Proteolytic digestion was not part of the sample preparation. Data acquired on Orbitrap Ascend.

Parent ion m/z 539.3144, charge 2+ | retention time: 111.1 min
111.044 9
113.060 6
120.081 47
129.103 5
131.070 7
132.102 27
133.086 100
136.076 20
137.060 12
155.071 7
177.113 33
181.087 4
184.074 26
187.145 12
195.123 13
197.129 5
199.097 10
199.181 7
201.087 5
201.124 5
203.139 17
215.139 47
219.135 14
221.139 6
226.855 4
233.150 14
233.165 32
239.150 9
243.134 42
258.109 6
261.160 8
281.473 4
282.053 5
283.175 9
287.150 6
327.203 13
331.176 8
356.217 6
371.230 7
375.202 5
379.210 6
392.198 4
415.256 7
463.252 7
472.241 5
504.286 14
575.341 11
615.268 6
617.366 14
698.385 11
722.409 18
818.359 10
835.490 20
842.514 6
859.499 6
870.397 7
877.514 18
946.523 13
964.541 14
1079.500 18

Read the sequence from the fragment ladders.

With a charge of 2+, the precursor at m/z 539.3144 amounts to 1076.614 Da as a neutral molecule.

y ions read from the C-terminal end; the starting point is water plus a proton (19.018):
y1 132.102: +113.084 = L/I
y2 219.135: +87.033 = S
y? 575.341: +356.206 = a gap, not read here
y? 722.409: +147.068 = F
y? 835.490: +113.081 = L/I
y? 964.541: +129.051 = E
Delta mass, final y ion to intact peptide (MH+): 113.08 = L/I

b ions: N-terminus first, starting mass one proton (1.007):
b2 243.134: +242.127 = a mass that would fit E + L/I, or K + N
b3 356.217: +113.083 = L/I
b? 859.499: +503.282 = a gap, not read here
b? 946.523: +87.024 = S
Remainder from the last b ion to MH+ minus water: 113.09 = L/I

Together the steps give LELF[356.206 Da]SL, with each open stretch written as its mass. Mass does not tell L from I, so L stands for either.

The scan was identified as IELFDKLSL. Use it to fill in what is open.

DKL accounts for the 356.206 gap (calc. 356.206).
Whole peptide: calculated 1076.612 Da, measured 1076.614.

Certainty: 99%
Fragment ions: 132.102 = y1 | 219.135 = y2 | 575.341 = y5 | 722.409 = y6 | 835.490 = y7 | 964.541 = y8 | 243.134 = b2 | 356.217 = b3 | 859.499 = b7 | 946.523 = b8 | 201.124 = y2-18 | 215.139 = a2 | 504.286 = LFDK internal | 120.081 = immonium F